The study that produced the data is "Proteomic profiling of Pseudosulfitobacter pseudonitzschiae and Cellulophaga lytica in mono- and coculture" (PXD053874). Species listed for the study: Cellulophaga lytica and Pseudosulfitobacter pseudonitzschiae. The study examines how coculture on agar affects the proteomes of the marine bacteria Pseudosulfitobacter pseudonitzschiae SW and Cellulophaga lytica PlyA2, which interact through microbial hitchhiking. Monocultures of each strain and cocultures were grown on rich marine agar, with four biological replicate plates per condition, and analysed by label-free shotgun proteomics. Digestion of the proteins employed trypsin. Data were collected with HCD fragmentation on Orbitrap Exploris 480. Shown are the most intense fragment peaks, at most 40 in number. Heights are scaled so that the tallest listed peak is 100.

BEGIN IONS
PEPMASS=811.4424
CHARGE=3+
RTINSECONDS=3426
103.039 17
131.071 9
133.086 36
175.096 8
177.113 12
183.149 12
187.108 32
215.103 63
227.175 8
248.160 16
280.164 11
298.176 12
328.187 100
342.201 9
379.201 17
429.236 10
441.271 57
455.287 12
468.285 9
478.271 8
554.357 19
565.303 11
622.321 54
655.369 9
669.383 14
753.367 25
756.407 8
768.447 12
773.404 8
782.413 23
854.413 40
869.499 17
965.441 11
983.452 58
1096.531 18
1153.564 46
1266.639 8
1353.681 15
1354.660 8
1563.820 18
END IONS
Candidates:
- DVLLLDVTPLSLGIETMGSVMTK (0.99)
Theoretical neutral mass: 2431.2954 Da
Precursor mass error: +4.1 ppm
Bond coverage: 19 of 22
Protein: Chaperone protein DnaK (dnaK, F0RAD4)
Species: Cellulophaga lytica
Annotation: 187.108 = a2; 215.103 = b2; 227.175 = internal LL; 248.160 = y2; 280.164 = internal VTP-H2O; 298.176 = internal VTP; 328.187 = b3; 342.201 = internal LLD; 379.201 = y3; 429.236 = internal LDVT; 441.271 = b4; 455.287 = internal LLLD; 468.285 = internal PLSLG; 478.271 = y4; 554.357 = b5; 565.303 = y5; 622.321 = y6; 669.383 = b6; 753.367 = y7; 768.447 = b7; 773.404 = y15-H2O++; 782.413 = y15++; 854.413 = y8; 869.499 = b8; 965.441 = y9-H2O; 983.452 = y9; 1096.531 = y10; 1153.564 = y11; 1266.639 = y12; 1353.681 = y13; 1563.820 = y15